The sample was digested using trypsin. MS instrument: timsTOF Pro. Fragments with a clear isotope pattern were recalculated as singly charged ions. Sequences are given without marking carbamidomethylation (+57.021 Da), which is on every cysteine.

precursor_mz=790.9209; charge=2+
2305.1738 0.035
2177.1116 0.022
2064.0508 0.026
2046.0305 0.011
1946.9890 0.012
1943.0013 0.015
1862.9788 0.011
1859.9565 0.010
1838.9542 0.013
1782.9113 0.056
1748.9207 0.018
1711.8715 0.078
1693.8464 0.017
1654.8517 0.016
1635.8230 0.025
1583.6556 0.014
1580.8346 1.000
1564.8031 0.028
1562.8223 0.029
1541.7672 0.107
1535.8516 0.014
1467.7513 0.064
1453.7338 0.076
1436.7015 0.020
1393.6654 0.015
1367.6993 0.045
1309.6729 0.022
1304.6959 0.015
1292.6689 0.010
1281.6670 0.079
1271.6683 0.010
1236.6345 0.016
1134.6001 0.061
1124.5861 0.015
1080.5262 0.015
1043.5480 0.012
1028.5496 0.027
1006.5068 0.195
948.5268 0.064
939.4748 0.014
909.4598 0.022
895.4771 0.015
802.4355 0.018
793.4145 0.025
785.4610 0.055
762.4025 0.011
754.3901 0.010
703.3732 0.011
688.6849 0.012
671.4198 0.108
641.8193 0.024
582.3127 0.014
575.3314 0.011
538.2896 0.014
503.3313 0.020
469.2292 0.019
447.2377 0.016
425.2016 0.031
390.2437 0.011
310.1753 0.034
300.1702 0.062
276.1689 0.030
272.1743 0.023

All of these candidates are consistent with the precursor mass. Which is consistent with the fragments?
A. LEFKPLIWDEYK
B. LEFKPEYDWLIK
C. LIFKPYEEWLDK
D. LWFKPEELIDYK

(D)

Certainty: 99%
Marked peaks: 272.1743 -> a2+ | 300.1702 -> b2+ | 310.1753 -> y2+ | 425.2016 -> y3+ | 447.2377 -> b3+ | 469.2292 -> internal-PEEL | 538.2896 -> y4+ | 575.3314 -> b4+ | 582.3127 -> internal-PEELI | 762.4025 -> y6-H2O+ | 909.4598 -> y7+ | 1006.5068 -> y8+ | 1043.5480 -> b8+ | 1134.6001 -> y9+ | 1271.6683 -> b10+ | 1281.6670 -> y10+ | 1467.7513 -> y11+ | 1580.8346 -> precursor+